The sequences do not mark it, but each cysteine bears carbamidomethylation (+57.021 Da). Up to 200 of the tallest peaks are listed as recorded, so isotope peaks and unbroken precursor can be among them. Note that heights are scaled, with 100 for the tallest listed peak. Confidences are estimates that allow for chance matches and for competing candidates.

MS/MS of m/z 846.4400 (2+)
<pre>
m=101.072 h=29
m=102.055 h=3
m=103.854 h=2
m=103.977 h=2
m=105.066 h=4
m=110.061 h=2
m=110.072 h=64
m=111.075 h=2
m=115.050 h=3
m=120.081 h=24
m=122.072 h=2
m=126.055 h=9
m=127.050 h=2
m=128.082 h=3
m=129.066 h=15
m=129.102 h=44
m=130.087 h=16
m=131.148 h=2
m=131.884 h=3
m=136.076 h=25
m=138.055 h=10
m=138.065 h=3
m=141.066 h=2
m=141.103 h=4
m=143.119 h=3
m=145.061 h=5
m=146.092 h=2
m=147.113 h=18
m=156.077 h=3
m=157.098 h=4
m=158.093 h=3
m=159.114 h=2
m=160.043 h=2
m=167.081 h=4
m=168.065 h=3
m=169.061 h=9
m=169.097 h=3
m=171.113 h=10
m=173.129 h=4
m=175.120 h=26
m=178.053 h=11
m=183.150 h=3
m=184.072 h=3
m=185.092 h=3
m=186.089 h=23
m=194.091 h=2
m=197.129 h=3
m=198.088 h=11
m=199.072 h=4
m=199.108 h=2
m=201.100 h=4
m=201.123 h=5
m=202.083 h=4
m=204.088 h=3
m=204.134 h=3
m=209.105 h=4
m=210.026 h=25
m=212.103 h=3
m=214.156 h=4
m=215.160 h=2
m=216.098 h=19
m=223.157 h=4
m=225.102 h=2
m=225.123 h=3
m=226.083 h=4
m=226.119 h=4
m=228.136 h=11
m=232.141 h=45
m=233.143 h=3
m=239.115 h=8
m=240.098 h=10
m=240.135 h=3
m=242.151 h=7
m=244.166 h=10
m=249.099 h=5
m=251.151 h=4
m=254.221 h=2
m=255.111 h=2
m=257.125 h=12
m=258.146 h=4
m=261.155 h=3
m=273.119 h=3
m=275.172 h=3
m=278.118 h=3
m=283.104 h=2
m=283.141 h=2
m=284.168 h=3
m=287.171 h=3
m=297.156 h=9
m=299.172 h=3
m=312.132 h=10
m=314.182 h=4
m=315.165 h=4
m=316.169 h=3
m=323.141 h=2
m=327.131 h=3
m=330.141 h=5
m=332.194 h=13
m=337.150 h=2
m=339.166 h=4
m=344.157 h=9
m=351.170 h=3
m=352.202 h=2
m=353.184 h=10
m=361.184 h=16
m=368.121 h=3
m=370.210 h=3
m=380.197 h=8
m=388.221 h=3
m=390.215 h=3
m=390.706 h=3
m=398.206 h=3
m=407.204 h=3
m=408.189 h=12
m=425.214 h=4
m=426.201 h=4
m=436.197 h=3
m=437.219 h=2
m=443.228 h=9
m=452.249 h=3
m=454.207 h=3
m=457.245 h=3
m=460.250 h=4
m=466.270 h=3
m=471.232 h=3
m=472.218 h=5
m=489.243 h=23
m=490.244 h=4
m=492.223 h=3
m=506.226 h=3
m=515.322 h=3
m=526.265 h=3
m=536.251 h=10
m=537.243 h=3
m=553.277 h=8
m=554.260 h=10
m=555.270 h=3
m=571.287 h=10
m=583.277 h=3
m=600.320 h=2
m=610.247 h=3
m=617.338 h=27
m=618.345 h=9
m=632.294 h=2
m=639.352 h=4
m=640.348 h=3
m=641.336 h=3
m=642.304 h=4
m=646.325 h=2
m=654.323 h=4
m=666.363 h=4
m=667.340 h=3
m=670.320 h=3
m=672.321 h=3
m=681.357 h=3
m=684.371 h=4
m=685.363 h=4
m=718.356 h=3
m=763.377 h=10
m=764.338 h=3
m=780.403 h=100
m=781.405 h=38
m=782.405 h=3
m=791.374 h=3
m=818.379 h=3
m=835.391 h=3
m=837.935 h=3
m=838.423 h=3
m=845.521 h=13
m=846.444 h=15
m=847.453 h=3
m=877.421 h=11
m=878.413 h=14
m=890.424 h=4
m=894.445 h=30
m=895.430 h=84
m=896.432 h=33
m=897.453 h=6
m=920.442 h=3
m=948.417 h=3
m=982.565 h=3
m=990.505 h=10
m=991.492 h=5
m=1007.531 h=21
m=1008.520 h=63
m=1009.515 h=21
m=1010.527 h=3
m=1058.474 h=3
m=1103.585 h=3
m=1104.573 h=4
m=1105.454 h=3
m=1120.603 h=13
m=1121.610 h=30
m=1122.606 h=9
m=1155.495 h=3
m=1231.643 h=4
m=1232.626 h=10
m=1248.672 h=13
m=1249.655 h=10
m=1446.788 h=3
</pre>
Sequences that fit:
1. LGGSQQLLN[Deamidated]YKQEGR (0.99)
Calculated monoisotopic mass: 1690.8638 Da; Bonds covered: 13 of 14; Protein: Semenogelin-2 (SEMG2, Q02383); Position in protein: 100-114; Taxon: Homo sapiens; Observed mass: 1690.865 Da
What each peak is: imm(Q) 101.07, imm(E) 102.06, int. GG 115.05, int. GS-H2O 127.05, imm(Y) 136.08, a2 143.12, int. GS 145.06, y1-NH3 158.09, b2 171.11, y1 175.12, int. GGS-H2O 184.07, int. SQ-H2O 198.09, int. GGS 202.08, int. QL-CO 214.16, int. SQ 216.10, b3 228.14, y2 232.14, y2 iso1 233.14, int. QL 242.15, int. GSQ-H2O 255.11, int. QQ 257.13, int. GSQ 273.12, a4 287.17, b4-H2O 297.16, b4 315.17, int. GGSQ 330.14, y3-NH3 344.16, y3 361.18, int. QQL 370.21, b5-H2O 425.21, b5-NH3 426.20, b5 443.23, int. SQQL 457.25, y4-H2O 471.23, y4-NH3 472.22, y4 489.24, y4 iso1 490.24, b6-H2O 553.28, b6-NH3 554.26, b6 571.29, y5-NH3 600.32, y5 617.34, y5 iso1 618.35, b12(2+) 666.36, b7-NH3 667.34, b7 684.37, y6-NH3 763.38, y6 780.40, y6 iso1 781.41, y6 iso2 782.41, p-NH3(2+) 837.94, p(2+) 846.44, y7-H2O 877.42, y7-NH3 878.41, y7 895.43, y7 iso1 896.43, y8-H2O 990.51, y8-NH3 991.49, y8 1008.52, y8 iso1 1009.52, y9-H2O 1103.59, y9-NH3 1104.57, y9 1121.61, y9 iso1 1122.61, y10-H2O 1231.64, y10-NH3 1232.63, y10 1249.66

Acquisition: Species of origin: Homo sapiens. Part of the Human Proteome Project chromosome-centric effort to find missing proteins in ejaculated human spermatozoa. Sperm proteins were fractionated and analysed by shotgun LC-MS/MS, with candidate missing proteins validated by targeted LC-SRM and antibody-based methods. Conditions of this sample: material: ejaculated spermatozoa. Fragmentation mode: HCD.